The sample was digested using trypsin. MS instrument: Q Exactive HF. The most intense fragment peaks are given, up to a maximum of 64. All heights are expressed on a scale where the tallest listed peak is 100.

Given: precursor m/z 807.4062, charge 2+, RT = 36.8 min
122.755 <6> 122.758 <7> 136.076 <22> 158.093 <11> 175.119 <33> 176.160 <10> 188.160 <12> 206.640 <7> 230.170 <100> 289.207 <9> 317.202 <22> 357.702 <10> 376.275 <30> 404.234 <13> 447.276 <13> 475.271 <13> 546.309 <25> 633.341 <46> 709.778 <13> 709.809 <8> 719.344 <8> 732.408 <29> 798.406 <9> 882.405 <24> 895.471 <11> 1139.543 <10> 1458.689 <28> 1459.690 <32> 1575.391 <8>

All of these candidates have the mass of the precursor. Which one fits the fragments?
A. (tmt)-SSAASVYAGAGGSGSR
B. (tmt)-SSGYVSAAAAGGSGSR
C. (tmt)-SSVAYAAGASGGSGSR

The answer is A. Matched b and y ions stand at 11 for A, 3 for B and 3 for C.

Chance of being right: 99%
Fragment ions: imm Y at 136.076, y1-NH3 at 158.093, y1 at 175.119, intact tag at 230.170, a1 at 289.207, b1 at 317.202, b2 at 404.234, a3 at 447.276, b3 at 475.271, b4 at 546.309, b5 at 633.341, y9 at 719.344, b6 at 732.408, parent-H2O 2+ at 798.406, y10 at 882.405, b7 at 895.471, y13 at 1139.543